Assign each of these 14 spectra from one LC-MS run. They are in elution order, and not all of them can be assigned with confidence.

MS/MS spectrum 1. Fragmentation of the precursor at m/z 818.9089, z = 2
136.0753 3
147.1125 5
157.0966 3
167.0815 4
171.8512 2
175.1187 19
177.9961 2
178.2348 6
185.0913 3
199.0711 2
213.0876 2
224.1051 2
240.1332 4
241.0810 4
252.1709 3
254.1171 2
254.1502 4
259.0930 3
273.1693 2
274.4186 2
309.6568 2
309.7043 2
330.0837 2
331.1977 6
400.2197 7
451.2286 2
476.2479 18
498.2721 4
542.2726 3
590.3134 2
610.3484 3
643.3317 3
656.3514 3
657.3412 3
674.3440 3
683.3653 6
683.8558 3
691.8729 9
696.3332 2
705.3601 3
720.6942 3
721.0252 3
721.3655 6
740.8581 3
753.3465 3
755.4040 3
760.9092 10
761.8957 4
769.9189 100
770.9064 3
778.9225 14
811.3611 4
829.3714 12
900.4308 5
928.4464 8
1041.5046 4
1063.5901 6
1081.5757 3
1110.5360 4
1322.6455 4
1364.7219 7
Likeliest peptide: GVPVKERS(ph)LDSVDR, probable, 90%
Organism: Mus musculus; Order taken from the database: G1-V2, V4-E6, R7-D10, S11-V12
Peak identities:
ion	m/z
b2	157.0966
y1	175.1187
b3	254.1502
y4	476.2479
b6	610.3484
b12(2+)	674.3440
y12-98(2+)	691.8729
y12(2+)	740.8581
prec-98(2+)	769.9189
b10-98	1063.5901
b13-98	1364.7219

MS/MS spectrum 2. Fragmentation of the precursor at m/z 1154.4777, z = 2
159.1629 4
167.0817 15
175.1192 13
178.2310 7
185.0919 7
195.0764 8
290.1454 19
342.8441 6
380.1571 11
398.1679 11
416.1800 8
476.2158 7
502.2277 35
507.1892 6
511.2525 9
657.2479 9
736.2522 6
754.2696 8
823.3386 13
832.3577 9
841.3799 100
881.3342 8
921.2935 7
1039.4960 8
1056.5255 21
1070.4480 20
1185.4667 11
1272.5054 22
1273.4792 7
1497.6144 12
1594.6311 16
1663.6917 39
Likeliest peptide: GSTTSIPS(ph)PQSDGGDPNQPDDR, probable, 90%
Organism: Mus musculus; Order taken from the database: G1-I6, P7-S8, P9-Q10, G13-D15, P16-Q18, P19-D20
Peak identities:
ion	m/z
y1	175.1192
y2	290.1454
b5-18	416.1800
y4	502.2277
y16-98(2+)	832.3577
y7	841.3799
y16(2+)	881.3342
y10	1070.4480
y11	1185.4667
y12	1272.5054
y14	1497.6144
y16-98	1663.6917

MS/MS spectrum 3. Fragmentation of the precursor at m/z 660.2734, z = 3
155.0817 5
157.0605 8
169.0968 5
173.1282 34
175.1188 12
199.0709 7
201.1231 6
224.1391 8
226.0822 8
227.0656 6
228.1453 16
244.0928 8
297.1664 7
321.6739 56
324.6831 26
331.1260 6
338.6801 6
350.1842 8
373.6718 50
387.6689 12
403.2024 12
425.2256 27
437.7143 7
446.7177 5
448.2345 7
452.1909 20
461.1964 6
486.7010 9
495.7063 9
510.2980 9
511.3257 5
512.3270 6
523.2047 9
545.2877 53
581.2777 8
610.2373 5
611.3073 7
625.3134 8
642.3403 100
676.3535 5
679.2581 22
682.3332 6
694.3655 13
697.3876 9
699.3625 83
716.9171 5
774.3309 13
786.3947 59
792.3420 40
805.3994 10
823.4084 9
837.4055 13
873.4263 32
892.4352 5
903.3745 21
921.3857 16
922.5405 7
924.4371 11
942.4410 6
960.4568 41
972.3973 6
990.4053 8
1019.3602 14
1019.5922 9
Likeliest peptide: RAS(ph)QSS(ph)LESSSGPPC(cam)IR, probable, 85%; alternatively RAS(ph)QS(ph)SLESSSGPPC(cam)IR, outside chance, 10%
These differ only in where the modification sits.
Organism: Mus musculus; Order taken from the database: R1-A2, S3-Q4, S6-E8, C15-I16
Peak identities (top candidate):
ion	m/z
int GP	155.0817
y1	175.1188
b2	228.1453
b3-98	297.1664
y5(2+)	321.6739
y6(2+)	350.1842
b4-98	425.2256
y3	448.2345
b8-98(2+)	461.1964
b4	523.2047
y4	545.2877
b5	610.2373
y5-17	625.3134
y5	642.3403
b6-98	679.2581
y6-17	682.3332
y6	699.3625
y7	786.3947
b7-98	792.3420
y8	873.4263
b8-98	921.3857
y9-18	942.4410
y9	960.4568
b8	1019.3602

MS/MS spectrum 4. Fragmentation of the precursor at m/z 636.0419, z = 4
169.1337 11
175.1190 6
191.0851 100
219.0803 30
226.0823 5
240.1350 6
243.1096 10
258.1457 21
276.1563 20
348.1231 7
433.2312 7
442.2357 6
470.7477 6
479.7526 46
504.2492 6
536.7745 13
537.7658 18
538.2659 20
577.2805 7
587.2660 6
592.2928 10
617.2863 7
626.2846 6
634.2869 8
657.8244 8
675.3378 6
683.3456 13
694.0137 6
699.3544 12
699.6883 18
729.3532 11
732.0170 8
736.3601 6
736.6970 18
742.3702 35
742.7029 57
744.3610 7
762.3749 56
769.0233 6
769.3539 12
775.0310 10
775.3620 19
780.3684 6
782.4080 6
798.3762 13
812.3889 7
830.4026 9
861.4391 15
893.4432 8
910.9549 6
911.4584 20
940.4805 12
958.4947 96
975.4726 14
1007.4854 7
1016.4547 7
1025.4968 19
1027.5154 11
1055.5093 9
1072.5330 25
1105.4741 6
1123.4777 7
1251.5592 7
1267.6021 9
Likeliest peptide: SMESLRQDS(ph)LNQNPVSQRDEK, uncertain, 55%; alternatively SMES(ph)LRQDSLNQNPVSQRDEK, uncertain, 45%
These differ only in where the modification sits.
Organism: Mus musculus
Peak identities (top candidate):
ion	m/z
a2	191.0851
b2	219.0803
int NQ	243.1096
y2-18	258.1457
y2	276.1563
b3	348.1231
y8-18(2+)	470.7477
y8(2+)	479.7526
y9(2+)	536.7745
y10-17(2+)	592.2928
y11(2+)	657.8244
y5	675.3378
int PVSQRD	683.3456
y18(3+)	732.0170
y6-18	744.3610
y6	762.3749
y19(3+)	775.0310
y19(3+) isotope	775.3620
y7	861.4391
y8-18	940.4805
y8	958.4947
b9-98	1016.4547
y9-17	1055.5093
y9	1072.5330

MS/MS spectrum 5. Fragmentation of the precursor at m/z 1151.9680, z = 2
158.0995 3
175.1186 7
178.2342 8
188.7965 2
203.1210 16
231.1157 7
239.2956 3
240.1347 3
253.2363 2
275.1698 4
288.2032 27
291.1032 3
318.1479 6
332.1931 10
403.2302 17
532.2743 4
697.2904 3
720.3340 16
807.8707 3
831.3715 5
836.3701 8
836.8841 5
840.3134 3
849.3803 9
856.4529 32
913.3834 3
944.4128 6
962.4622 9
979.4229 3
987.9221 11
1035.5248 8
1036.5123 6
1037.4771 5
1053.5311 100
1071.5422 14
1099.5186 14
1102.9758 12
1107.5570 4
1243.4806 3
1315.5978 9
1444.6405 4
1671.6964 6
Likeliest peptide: MVSSEGS(ph)TESEHLEGMEAGQK, favoured, 80%; alternatively MVSSEGST(ph)ESEHLEGMEAGQK, outside chance, 15%
These differ only in where the modification sits.
Organism: Mus musculus
Peak identities (top candidate):
ion	m/z
a2	203.1210
b2	231.1157
y2	275.1698
b3	318.1479
y3	332.1931
y4	403.2302
y5	532.2743
y7	720.3340
y8-18	831.3715
y16-98(2+)	836.3701
y8	849.3803
y18-98(2+)	944.4128
y9	962.4622
y19-98(2+)	987.9221
y10	1099.5186
prec-98(2+)	1102.9758
b12-98	1243.4806
y12	1315.5978
y13	1444.6405

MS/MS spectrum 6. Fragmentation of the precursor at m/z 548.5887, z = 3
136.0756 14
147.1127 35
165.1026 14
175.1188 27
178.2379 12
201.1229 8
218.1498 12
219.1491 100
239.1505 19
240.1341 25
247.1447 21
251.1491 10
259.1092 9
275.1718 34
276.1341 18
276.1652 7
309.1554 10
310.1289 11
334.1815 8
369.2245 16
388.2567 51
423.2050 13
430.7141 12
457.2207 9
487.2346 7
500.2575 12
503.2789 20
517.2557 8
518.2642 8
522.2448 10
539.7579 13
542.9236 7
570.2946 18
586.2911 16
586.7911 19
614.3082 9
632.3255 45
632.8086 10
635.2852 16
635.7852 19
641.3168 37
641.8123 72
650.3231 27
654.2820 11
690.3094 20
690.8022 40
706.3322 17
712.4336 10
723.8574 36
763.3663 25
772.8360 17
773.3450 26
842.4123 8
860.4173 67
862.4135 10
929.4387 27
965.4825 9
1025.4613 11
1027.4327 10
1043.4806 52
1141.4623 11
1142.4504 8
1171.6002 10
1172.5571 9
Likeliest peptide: VFQKNS(ph)PMEDLGAK, secure, 99%
Organism: Mus musculus; Order taken from the database: K4-S6
Peak identities:
ion	m/z
y1	147.1127
y2-17	201.1229
y2	218.1498
a2	219.1491
b2	247.1447
y3	275.1718
int FQ	276.1341
y4	388.2567
y8(2+)	430.7141
y5	503.2789
y11-98(2+)	586.2911
y11-98(2+) isotope	586.7911
y6-18	614.3082
y6	632.3255
y11(2+)	635.2852
y11(2+) isotope	635.7852
y12-98(2+)	650.3231
y12-18(2+)	690.3094
y12-17(2+)	690.8022
y13-98(2+)	723.8574
y7	763.3663
y13(2+)	772.8360
y8-18	842.4123
y8	860.4173
y9-98	929.4387
b9	1141.4623

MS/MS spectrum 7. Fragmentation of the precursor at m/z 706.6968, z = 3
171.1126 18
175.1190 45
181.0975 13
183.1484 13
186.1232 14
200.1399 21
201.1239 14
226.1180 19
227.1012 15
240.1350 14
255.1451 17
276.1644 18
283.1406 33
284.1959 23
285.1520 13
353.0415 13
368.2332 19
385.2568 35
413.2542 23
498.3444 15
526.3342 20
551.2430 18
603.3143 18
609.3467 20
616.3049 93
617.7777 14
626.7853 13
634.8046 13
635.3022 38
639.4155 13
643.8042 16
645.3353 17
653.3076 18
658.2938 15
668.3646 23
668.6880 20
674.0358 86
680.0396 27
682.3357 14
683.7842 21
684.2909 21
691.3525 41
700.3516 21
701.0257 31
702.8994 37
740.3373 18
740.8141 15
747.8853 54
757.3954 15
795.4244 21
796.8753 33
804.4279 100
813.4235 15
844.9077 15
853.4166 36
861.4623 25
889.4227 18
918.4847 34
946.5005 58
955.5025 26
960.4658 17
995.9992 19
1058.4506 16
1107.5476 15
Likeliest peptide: KGNIILIPERSNS(ph)PENTR, probable, 90%; alternatively KGNIILIPERS(ph)NSPENTR, outside chance, 5%
These differ only in where the modification sits.
Organism: Mus musculus; Order taken from the database: K1-G2, N3-I4, P8-S13, P14-N16
Peak identities (top candidate):
ion	m/z
y1	175.1190
b2	186.1232
int PE	227.1012
y2	276.1644
b3-17	283.1406
a4	385.2568
b4	413.2542
b5	526.3342
y5	616.3049
y11-98(2+)	634.8046
b6	639.4155
prec-98(3+)	674.0358
y11(2+)	683.7842
y11(2+) isotope	684.2909
y12-98(2+)	691.3525
prec-17(3+)	701.0257
b13-98(2+)	702.8994
y12(2+)	740.3373
y13-98(2+)	747.8853
y13(2+)	796.8753
y14-98(2+)	804.4279
y14-17(2+)	844.9077
y14(2+)	853.4166
y17-98(2+)	946.5005

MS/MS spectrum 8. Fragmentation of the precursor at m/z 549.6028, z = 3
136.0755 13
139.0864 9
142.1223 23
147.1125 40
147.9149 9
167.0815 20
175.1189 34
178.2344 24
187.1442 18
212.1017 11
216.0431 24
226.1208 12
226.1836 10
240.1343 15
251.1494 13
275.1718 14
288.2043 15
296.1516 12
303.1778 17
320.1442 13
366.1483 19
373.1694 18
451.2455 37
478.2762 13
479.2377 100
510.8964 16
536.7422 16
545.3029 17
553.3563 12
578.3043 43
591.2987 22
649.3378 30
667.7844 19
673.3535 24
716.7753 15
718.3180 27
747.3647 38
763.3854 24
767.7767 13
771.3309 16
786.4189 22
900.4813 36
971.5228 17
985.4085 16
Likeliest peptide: HGGGGIVANLSEQS(ph)LK, uncertain, 55%; alternatively HGGGGIVANLS(ph)EQSLK, outside chance, 35%
These differ only in where the modification sits.
Organism: Mus musculus
Peak identities (top candidate):
ion	m/z
y1	147.1125
b5	366.1483
b6	479.2377
b7	578.3043
b8	649.3378
y6-98	673.3535
b9	763.3854
y6	771.3309
y8-98	900.4813
y9-98	971.5228

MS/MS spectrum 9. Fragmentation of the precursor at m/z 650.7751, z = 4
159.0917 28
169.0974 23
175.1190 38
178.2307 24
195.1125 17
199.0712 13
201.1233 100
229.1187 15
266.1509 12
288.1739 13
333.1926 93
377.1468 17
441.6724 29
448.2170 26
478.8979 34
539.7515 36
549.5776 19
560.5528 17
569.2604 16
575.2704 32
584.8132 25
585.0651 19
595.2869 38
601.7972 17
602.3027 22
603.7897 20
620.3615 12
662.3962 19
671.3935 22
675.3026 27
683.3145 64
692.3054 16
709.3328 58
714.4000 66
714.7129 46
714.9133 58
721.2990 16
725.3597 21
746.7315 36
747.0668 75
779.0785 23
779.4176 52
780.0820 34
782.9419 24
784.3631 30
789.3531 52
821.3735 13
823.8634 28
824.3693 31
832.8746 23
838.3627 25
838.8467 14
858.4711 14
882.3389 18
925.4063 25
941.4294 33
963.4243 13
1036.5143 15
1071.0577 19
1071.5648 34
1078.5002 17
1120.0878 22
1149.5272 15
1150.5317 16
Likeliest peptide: DLQRPDSEHAFS(ph)PDSENFDWK, secure, 99%
Organism: Mus musculus; Order taken from the database: D1-L2, Q3-D6, S7-E8, F11-D14, W20-K21
Peak identities:
ion	m/z
immonium W	159.0917
a2	201.1233
b2	229.1187
y2	333.1926
int NFD	377.1468
y3	448.2170
b9(2+)	539.7515
b10(2+)	575.2704
y4	595.2869
b12-98(2+)	683.3145
y5-17	692.3054
y5	709.3328
b6	725.3597
b14-98(2+)	789.3531
b15-98(2+)	832.8746
y6	838.3627
y7	925.4063
b8	941.4294
b9	1078.5002
b10	1149.5272
b10 isotope	1150.5317

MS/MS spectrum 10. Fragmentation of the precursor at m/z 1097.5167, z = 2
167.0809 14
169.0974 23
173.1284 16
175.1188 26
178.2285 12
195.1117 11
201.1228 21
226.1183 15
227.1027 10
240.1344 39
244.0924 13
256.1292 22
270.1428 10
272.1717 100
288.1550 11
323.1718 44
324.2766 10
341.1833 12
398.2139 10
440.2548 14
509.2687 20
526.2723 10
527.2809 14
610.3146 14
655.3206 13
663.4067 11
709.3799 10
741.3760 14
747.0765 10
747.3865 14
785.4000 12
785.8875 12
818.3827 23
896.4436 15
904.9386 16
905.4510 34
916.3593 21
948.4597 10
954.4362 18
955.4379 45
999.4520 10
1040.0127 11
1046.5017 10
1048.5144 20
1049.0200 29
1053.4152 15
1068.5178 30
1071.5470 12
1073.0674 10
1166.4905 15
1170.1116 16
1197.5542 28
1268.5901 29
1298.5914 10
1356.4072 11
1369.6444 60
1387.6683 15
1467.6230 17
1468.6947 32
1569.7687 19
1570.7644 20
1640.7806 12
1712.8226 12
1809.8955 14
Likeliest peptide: SLSPAATVTAELHYEQGS(ph)PR, secure, 99%
Organism: Mus musculus; Order taken from the database: S1-L2, P4-A6, T7-V8, T9-E11, Y14-E15, Q16-S18
Peak identities:
ion	m/z
int PA	169.0974
a2	173.1284
y1	175.1188
b2	201.1228
int PAA	240.1344
int SPA	256.1292
b3-18	270.1428
y2	272.1717
b3	288.1550
int PAAT	341.1833
y4-98	398.2139
b6-18	509.2687
y5-98	526.2723
b6	527.2809
b7-18	610.3146
y6-98	655.3206
b8-18	709.3799
b15(2+)	785.8875
y7-98	818.3827
y17-98(2+)	904.9386
y7	916.3593
y18-98(2+)	948.4597
y8-98	955.4379
prec-98(2+)	1048.5144
prec-98(2+) isotope	1049.0200
y8	1053.4152
y9-98	1068.5178
y9	1166.4905
y10-98	1197.5542
y11-98	1268.5901
y12-98	1369.6444
y12	1467.6230
y13-98	1468.6947
y14-98	1569.7687
b15	1570.7644
y15-98	1640.7806

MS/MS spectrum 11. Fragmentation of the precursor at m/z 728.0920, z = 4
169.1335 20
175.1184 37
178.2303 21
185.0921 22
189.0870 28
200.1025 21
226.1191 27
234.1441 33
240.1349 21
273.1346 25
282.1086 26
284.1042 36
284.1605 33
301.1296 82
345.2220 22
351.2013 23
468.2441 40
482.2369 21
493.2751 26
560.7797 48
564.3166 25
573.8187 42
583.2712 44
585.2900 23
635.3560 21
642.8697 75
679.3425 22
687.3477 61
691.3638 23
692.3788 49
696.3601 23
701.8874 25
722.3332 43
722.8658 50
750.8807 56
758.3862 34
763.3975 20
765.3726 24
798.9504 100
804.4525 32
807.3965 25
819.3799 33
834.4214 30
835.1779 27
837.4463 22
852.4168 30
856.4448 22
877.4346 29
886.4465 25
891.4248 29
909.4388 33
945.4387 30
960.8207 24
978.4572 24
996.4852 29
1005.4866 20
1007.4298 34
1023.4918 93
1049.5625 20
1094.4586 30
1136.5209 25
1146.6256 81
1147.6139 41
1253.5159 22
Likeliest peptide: TSLPQHVMEPPVGAAAAGTSGSS(ph)LDSFSK, favoured, 75%; alternatively TSLPQHVMEPPVGAAAAGTSGS(ph)SLDSFSK, outside chance, 20%
These differ only in where the modification sits.
Organism: Mus musculus
Peak identities (top candidate):
ion	m/z
b2	189.0870
int GAA	200.1025
y2	234.1441
b3-18	284.1605
int PPVG	351.2013
y4	468.2441
int PPVGAA	493.2751
b10(2+)	560.7797
y5	583.2712
b13(2+)	687.3477
y6	696.3601
int PQHVME	722.3332
b14(2+)	722.8658
b15(2+)	758.3862
y7-98	765.3726
y8-98	852.4168
b8-17	877.4346
y9-98	909.4388
b9-18	1005.4866
b9	1023.4918

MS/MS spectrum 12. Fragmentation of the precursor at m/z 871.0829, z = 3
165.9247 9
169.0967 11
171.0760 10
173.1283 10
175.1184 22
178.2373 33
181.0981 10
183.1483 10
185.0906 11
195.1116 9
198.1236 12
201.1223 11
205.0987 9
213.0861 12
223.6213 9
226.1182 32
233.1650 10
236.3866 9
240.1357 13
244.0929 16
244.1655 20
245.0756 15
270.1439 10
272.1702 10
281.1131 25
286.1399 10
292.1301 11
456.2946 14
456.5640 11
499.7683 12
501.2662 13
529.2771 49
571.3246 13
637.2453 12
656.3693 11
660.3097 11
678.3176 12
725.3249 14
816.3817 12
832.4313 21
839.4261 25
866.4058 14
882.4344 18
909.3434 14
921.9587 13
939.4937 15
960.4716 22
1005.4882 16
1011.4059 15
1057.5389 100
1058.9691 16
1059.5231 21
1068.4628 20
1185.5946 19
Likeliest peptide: VC(cam)S(ph)PIISGLYQGAGAPGAGGFGAQAPK, favoured, 75%; alternatively VC(cam)SPIISGLY(ph)QGAGAPGAGGFGAQAPK, outside chance, 10%; alternatively other, outside chance, 15%
These differ only in where the modification sits.
Peak identities (top candidate):
ion	m/z
int GAP	226.1182
y2	244.1655
y12(2+)	529.2771
y6	571.3246
b5	637.2453
y9	832.4313
y11	960.4716
y12	1057.5389
y14	1185.5946

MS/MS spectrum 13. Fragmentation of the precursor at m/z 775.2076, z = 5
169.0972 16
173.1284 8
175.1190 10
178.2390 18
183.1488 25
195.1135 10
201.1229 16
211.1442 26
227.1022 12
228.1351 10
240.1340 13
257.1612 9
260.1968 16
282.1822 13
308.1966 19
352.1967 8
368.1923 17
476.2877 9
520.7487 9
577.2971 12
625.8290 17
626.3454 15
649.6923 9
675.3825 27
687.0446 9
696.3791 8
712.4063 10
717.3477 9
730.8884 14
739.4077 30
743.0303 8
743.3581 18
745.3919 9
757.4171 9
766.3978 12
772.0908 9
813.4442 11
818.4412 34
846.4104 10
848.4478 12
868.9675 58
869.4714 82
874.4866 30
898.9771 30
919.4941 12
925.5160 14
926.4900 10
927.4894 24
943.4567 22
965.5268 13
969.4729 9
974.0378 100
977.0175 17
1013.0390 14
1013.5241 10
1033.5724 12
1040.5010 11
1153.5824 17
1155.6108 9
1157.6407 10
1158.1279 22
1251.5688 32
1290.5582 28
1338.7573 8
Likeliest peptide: LPPPPDQLS(ph)PEPPLPAAQPLTSASTLTRPEVPQPPR, probable, 90%
Organism: Mus musculus; Order taken from the database: L1-P2, P4-Q7, L8-E11, P12-L14, P15-Q18, S22-A23, S24-R28, P29-P35
Peak identities:
ion	m/z
int PA	169.0972
y1	175.1190
a2	183.1488
int PP	195.1135
b2	211.1442
int PE	227.1022
int PAA	240.1340
int LPA	282.1822
b3	308.1966
y3-17	352.1967
int PAAQ	368.1923
int PPLPA	476.2877
y18(3+)	649.6923
y13-17(2+)	730.8884
y13(2+)	739.4077
b7	745.3919
y22(3+)	772.0908
y15(2+)	818.4412
y16(2+)	868.9675
y16(2+) isotope	869.4714
y25(3+)	874.4866
y8	919.4941
y17(2+)	925.5160
b9-98	927.4894
y18-17(2+)	965.5268
y18(2+)	974.0378
b11-98	1153.5824
y22(2+)	1157.6407
b11	1251.5688

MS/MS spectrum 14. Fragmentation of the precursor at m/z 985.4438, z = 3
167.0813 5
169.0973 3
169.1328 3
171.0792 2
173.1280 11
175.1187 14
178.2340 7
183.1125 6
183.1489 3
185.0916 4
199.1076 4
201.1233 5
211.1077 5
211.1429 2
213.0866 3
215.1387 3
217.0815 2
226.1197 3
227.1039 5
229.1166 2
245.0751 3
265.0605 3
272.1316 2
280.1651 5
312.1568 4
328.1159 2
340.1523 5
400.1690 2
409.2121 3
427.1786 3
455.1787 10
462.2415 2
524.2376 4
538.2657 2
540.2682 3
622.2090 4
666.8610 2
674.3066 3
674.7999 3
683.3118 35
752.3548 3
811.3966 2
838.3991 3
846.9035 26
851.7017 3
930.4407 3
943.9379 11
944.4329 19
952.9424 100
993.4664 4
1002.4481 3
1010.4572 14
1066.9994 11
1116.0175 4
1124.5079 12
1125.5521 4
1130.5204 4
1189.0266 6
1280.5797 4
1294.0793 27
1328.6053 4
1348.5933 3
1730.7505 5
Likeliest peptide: SLPS(ph)LEDIDPDVLDSMHSLGC(cam)FRDR, probable, 85%; alternatively other, outside chance, 15%
Organism: Mus musculus; Order taken from the database: S1-L2, P3-L5, P10-D11, V12-D14, S15-D24
Peak identities:
ion	m/z
a2	173.1280
y1	175.1187
b2-18	183.1125
int LP-28	183.1489
int DP-28	185.0916
b2	201.1233
int LP	211.1429
int DP	213.0866
int ED-28	217.0815
int DI	229.1166
int ED	245.0751
int PS(ph)	265.0605
y2-18	272.1316
b3-18	280.1651
int PDV	312.1568
int DPD	328.1159
int PDVLD	540.2682
int PS(ph)LED	622.2090
y11-18(2+)	674.3066
y11-17(2+)	674.7999
y11(2+)	683.3118
y14-17(2+)	838.3991
y14(2+)	846.9035
y16-18(2+)	943.9379
y16-17(2+)	944.4329
y16(2+)	952.9424
y8-17	993.4664
y17(2+)	1010.4572
y18(2+)	1066.9994
y19(2+)	1124.5079
y9-17	1130.5204
y20(2+)	1189.0266
y23-98(2+)	1328.6053
y11-17	1348.5933

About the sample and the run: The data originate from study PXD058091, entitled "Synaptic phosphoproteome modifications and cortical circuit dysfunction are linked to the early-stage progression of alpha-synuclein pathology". Source organism: Mus musculus. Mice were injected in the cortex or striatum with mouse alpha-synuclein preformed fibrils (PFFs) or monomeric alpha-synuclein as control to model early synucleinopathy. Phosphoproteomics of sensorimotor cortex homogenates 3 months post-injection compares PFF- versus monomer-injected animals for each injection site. The sample: strain: C57; material: sensorimotor cortex homogenate; treatment: alpha-synuclein preformed fibrils; time: 3 months post-injection; extract: phosphopeptide enrichment (PolyMAC). The peptides result from digestion with trypsin. The instrument was Orbitrap Fusion Lumos, and the fragmentation method was HCD.